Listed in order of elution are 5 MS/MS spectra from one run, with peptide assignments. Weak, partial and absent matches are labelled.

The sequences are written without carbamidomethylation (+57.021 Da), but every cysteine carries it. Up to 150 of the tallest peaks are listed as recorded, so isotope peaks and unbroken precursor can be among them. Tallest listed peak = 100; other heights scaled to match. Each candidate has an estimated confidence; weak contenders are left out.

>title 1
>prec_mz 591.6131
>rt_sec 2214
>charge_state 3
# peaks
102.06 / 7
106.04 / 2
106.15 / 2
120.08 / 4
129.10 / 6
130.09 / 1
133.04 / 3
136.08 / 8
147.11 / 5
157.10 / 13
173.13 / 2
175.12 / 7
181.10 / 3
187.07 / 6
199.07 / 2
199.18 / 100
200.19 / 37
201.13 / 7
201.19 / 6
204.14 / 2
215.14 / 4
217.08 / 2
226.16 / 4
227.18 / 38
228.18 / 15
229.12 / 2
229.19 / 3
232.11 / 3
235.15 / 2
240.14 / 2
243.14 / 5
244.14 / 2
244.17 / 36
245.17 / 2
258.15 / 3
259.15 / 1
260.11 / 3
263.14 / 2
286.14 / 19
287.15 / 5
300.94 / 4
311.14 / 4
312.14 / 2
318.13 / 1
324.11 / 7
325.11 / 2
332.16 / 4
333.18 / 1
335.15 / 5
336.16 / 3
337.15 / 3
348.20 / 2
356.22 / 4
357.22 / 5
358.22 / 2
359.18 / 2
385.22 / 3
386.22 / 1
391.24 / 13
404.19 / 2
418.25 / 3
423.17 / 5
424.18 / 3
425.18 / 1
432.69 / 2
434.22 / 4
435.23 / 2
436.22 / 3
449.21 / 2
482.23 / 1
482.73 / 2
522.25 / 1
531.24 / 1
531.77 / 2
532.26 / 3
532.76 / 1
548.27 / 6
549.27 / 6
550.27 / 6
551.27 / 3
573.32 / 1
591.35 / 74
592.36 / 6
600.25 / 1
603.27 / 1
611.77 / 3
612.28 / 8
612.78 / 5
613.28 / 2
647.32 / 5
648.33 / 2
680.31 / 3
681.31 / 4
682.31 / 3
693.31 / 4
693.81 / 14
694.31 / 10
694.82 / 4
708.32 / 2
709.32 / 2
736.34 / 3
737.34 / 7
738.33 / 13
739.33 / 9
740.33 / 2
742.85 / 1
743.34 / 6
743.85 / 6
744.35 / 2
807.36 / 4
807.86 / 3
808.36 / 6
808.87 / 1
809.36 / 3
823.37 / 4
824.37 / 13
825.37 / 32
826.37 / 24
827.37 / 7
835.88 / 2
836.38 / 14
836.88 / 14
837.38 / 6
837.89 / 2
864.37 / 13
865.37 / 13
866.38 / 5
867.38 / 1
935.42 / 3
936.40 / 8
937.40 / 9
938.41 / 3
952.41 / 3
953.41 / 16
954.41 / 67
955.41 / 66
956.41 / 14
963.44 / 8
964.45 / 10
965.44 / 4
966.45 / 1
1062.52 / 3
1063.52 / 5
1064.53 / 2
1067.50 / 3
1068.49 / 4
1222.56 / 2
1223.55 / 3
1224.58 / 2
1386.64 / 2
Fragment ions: b3 = 286.14, y12++ isotope = 693.81, y15++ 2nd isotope = 836.88, y15++ isotope = 836.38, y8 = 864.37, b2 = 157.10, y8 isotope = 865.37, y12++ 2nd isotope = 694.31, y9 isotope = 964.45, immonium Y = 136.08, y11++ isotope = 612.28, y9 = 963.44, immonium E = 102.06, a2 = 129.10, y15++ 3rd isotope = 837.38, y7 isotope = 808.36, y1 = 147.11, y8 2nd isotope = 866.38, y11++ 2nd isotope = 612.78, b3 isotope = 287.15, y10 isotope = 1063.52, y6 = 647.32, y7 = 807.36, y12++ = 693.31, y12++ 3rd isotope = 694.82, y9 2nd isotope = 965.44, a3 = 258.15, y11++ = 611.77, y3 = 418.25, immonium C(cam) = 133.04, y10 = 1062.52, b4 = 385.22, y7 2nd isotope = 809.36, y11++ 3rd isotope = 613.28, y10++ = 531.77, y8++ = 432.69, y6 isotope = 648.33, y9++ isotope = 482.73, y11 = 1222.56, y15++ = 835.88, y7++ = 404.19, y9 3rd isotope = 966.45, y8 3rd isotope = 867.38, y1-NH3 = 130.09, y9++ = 482.23, y11-NH3++ = 603.27, y13++ = 742.85, a3 isotope = 259.15
Best candidate: VGEVYCVVGCGGDRDK isolated at M+3, probability 0.90
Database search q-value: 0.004 | Organism: Carnobacterium divergens

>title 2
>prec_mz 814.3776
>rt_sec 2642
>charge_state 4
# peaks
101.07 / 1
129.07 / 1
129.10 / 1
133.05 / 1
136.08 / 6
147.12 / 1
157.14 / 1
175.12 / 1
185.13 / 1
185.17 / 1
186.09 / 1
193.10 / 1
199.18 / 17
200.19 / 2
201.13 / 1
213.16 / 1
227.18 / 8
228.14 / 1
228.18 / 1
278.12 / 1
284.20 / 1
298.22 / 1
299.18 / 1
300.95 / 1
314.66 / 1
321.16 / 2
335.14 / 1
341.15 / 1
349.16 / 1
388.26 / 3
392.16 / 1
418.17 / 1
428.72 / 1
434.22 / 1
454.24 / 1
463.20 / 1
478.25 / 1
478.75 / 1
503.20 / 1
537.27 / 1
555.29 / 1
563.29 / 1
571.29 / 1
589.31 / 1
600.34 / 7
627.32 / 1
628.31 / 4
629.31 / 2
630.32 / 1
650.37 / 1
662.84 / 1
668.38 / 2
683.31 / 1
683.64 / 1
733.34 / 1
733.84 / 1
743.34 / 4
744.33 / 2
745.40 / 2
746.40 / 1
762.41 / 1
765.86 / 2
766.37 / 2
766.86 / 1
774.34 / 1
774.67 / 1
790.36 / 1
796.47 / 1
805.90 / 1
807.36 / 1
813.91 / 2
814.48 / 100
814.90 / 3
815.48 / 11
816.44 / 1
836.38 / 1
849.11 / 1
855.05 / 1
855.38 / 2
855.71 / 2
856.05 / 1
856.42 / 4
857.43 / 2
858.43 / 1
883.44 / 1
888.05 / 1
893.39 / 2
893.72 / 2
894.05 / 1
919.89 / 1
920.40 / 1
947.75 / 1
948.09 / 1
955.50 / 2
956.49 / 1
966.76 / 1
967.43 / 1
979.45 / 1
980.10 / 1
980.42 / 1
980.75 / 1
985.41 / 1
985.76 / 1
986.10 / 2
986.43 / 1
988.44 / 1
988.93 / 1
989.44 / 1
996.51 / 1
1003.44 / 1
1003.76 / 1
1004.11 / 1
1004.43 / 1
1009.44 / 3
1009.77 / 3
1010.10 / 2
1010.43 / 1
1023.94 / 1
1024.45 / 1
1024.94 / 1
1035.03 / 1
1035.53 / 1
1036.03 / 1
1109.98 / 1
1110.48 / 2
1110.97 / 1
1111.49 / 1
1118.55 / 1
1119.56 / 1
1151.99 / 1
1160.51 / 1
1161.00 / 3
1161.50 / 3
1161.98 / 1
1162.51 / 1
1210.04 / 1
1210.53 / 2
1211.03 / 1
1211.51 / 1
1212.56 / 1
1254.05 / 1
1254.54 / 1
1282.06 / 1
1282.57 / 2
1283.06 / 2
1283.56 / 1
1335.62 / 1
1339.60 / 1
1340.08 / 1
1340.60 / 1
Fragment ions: a2 = 199.18, b2 = 227.18, immonium Y = 136.08, y7 = 856.42, y5 = 628.31, y6 = 743.34, y20++ isotope = 1161.00, y20++ 2nd isotope = 1161.50, y23++ isotope = 1282.57, a2 isotope = 200.19, y7 isotope = 857.43, y6 isotope = 744.33, y23+++ 2nd isotope = 855.71, y5 isotope = 629.31, y23+++ isotope = 855.38, y8 = 955.50, y19++ isotope = 1110.48, y20++ = 1160.51, y1 = 175.12, b3 = 298.22, b2 isotope = 228.18, y17++ isotope = 1024.45, int GGY = 278.12, y3 = 434.22, y9 = 1118.55, y16++ isotope = 988.93, y17++ 2nd isotope = 1024.94, y23+++ 3rd isotope = 856.05, int IAGG = 299.18, y19++ = 1109.98, y23+++ = 855.05, y7 2nd isotope = 858.43, y9 isotope = 1119.56, y4 = 571.29, int AGG = 186.09, y7++ = 428.72, y23++ = 1282.06, int AGGY = 349.16, y5++ = 314.66, y11 = 1335.62, y15++ isotope = 920.40, y8++ = 478.25, y16++ = 988.44, y21++ = 1210.04, y8++ isotope = 478.75, immonium C(cam) = 133.05, int GYN = 335.14, y17++ = 1023.94, y13++ = 790.36, y15++ = 919.89, y16++ 2nd isotope = 989.44, y5 2nd isotope = 630.32, int GGYN = 392.16, y20-NH3++ = 1151.99
Best candidate: IIAGGYNGSVTGDAHCVDEGCYVIDGHCVR isolated at M+3, probability 0.70; or IIAGGYN[Deamidated]GSVTGDAHCVDEGCYVIDGHCVR isolated at M+2, probability 0.20
Either deamidation, or the instrument picked a heavier isotope.
Organism: Carnobacterium divergens

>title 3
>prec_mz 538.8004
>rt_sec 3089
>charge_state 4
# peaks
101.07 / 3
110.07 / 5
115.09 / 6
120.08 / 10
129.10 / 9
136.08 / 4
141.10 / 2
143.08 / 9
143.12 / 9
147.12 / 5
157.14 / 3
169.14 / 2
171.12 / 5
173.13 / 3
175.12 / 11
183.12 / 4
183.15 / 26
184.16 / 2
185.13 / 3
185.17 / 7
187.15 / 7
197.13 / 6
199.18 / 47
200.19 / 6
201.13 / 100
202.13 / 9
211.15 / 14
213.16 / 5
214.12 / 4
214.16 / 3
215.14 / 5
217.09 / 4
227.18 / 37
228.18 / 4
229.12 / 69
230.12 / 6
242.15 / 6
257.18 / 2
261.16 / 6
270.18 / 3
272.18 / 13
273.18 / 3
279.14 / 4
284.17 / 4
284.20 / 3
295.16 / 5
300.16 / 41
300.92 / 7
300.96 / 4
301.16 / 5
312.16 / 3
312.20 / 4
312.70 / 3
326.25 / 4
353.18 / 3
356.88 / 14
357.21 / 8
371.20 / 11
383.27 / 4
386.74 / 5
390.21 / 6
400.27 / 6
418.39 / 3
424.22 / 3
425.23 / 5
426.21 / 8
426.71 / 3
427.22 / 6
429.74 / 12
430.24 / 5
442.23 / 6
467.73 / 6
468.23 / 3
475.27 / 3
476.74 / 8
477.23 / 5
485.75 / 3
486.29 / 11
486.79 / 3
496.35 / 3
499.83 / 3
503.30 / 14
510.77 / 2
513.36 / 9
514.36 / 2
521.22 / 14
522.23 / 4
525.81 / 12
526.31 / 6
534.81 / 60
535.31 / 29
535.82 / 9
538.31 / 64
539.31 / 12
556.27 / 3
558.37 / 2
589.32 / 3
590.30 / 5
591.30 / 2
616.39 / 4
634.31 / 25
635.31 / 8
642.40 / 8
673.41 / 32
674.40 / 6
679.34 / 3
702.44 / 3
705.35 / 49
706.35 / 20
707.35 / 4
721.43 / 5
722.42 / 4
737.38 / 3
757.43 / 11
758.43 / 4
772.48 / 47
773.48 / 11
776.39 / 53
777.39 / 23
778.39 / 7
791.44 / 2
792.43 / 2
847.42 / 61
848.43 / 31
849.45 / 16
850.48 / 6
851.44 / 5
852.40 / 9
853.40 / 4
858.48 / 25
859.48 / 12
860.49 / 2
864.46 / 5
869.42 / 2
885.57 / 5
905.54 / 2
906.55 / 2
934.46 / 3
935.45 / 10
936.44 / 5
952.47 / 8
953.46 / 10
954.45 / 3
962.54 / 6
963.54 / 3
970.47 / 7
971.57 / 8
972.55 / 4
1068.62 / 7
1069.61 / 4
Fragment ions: y9++ = 534.81, y9++ isotope = 535.31, y7 = 858.48, y9+++ = 356.88, y2 = 272.18, y7 isotope = 859.48, y9-H2O++ = 525.81, y7++ = 429.74, y1 = 175.12, y8++ = 486.29, y6 = 757.43, immonium F = 120.08, y9++ 2nd isotope = 535.82, b7-NH3 = 852.40, y4 = 513.36, y8 = 971.57, b7-H2O++ = 426.21, y5 = 642.40, y9+++ isotope = 357.21, b8-H2O++ = 476.74, b8-H2O = 952.47, b8 = 970.47, y9 = 1068.62, y9-H2O++ isotope = 526.31, y3 = 400.27, int DTIP = 427.22, b2 = 242.15, b5-NH3 = 590.30, y7++ isotope = 430.24, b5-H2O++ = 295.16, b8-H2O++ isotope = 477.23, immonium H = 110.07, int TIP = 312.20, y6 isotope = 758.43, b7-NH3 isotope = 853.40, int PLTDE = 556.27, y8++ isotope = 486.79, b4-NH3 = 475.27, a1 = 101.07, b6-NH3 = 737.38, b7-H2O++ isotope = 426.71, b5-H2O = 589.32, a2 = 214.16, y2 isotope = 273.18, b8++ = 485.75, y4++ = 257.18, y7 2nd isotope = 860.49, b7 = 869.42, y4 isotope = 514.36, b5-NH3 isotope = 591.30
Best candidate: QIIHDFDTIPLTDEIKPR isolated at M+1, probability 0.99
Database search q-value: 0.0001

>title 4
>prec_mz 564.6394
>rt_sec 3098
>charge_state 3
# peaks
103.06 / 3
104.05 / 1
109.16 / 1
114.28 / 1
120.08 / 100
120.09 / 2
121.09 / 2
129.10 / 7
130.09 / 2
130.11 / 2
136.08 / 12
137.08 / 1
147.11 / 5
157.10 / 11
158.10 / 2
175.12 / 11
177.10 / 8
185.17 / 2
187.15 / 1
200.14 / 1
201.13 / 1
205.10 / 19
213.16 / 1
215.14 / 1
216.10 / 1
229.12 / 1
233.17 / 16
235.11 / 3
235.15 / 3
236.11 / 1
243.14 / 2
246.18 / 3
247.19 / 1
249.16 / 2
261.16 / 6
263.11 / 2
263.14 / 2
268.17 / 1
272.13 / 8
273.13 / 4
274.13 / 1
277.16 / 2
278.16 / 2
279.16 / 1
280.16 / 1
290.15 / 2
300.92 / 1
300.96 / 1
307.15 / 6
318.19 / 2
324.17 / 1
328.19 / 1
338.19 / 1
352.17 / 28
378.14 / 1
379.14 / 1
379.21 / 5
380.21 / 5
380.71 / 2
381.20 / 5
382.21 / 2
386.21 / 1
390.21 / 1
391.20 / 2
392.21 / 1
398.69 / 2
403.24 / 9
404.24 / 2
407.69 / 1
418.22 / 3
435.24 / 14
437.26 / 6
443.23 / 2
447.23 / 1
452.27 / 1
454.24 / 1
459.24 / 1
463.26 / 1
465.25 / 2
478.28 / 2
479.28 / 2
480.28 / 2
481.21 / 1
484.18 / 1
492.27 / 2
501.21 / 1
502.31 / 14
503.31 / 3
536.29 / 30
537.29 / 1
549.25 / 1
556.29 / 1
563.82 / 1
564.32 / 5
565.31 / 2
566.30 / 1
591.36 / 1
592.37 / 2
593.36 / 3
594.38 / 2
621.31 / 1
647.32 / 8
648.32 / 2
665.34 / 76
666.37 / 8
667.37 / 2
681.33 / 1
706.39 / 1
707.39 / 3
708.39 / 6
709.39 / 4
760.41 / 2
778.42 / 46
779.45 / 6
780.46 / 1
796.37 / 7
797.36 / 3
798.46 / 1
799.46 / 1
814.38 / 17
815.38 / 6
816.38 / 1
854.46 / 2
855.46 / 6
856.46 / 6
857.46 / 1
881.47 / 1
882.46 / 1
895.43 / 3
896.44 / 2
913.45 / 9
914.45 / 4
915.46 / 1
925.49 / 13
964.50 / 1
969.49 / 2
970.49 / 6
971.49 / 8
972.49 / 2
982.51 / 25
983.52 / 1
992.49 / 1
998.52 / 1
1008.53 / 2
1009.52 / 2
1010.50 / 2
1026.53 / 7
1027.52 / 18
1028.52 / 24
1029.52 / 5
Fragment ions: b7 = 814.38, y4 = 502.31, immonium Y = 136.08, y1 = 175.12, b8 = 913.45, y3 = 403.24, b7-H2O = 796.37, b9 = 1026.53, b7 isotope = 815.38, b8 isotope = 914.45, b8-H2O = 895.43, y4 isotope = 503.31, b7-NH3 = 797.36, y2 = 290.15, b9-H2O = 1008.53, y3 isotope = 404.24, b7-H2O++ = 398.69, b8-H2O isotope = 896.44, y3-NH3 = 386.21, b7 2nd isotope = 816.38, b7++ = 407.69, immonium Y isotope = 137.08, b4-H2O = 452.27, b8 2nd isotope = 915.46
Best candidate: EAIRDNDVLYVLDR isolated at M+1, probability 0.90
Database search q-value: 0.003

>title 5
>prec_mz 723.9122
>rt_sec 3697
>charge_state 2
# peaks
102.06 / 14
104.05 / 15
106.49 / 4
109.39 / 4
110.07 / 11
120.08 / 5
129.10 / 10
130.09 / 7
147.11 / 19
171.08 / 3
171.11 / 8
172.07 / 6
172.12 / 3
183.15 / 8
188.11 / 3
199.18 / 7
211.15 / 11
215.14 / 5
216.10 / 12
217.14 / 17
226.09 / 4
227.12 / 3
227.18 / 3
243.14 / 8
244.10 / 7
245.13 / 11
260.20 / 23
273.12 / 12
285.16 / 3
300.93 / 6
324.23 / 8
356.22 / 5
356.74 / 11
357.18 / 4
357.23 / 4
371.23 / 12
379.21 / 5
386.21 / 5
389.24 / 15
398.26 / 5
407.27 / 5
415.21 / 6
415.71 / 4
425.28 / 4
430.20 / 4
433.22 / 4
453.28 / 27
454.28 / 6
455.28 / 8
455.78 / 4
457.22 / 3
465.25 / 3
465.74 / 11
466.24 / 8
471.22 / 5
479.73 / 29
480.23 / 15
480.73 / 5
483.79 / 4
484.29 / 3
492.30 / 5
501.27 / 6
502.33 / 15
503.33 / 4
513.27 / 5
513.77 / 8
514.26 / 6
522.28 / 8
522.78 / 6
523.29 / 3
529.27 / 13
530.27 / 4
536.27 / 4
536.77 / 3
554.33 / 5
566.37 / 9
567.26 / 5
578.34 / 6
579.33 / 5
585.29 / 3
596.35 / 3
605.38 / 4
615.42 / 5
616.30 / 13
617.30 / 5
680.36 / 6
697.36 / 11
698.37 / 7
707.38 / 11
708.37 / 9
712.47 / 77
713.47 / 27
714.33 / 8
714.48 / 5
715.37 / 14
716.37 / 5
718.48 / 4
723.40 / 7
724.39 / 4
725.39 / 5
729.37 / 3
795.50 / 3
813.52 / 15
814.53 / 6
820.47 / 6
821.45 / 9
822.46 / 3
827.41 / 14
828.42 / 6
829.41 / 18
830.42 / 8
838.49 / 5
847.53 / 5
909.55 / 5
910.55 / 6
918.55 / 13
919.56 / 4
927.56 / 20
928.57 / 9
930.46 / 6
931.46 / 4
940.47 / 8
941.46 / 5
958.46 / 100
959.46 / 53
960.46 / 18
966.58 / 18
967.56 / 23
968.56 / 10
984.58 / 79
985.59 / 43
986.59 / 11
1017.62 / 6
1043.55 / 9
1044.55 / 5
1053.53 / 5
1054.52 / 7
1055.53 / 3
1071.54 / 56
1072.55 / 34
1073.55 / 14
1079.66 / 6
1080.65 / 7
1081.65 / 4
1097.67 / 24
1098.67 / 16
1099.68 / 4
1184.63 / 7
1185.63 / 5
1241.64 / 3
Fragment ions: immonium E = 102.06, y8 = 918.55, b6 = 529.27, b2 = 171.11, y9 = 1017.62, a6 = 501.27, immonium F = 120.08, y3 = 379.21, y4 = 492.30, y8 isotope = 919.56, b6 isotope = 530.27, y6 = 718.48, y5 = 605.38, b5 = 430.20
Best candidate: IGGN[Deamidated]SVAEIIIFGR, probability 0.80; or something else, probability 0.20

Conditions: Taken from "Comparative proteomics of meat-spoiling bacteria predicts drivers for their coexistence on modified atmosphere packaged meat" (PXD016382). Experimental condition: material: bacterial cells; medium: meat simulation medium; time: exponential growth phase. Enzymatic digestion was performed using trypsin. Instrument and fragmentation method: Q Exactive HF-X, HCD.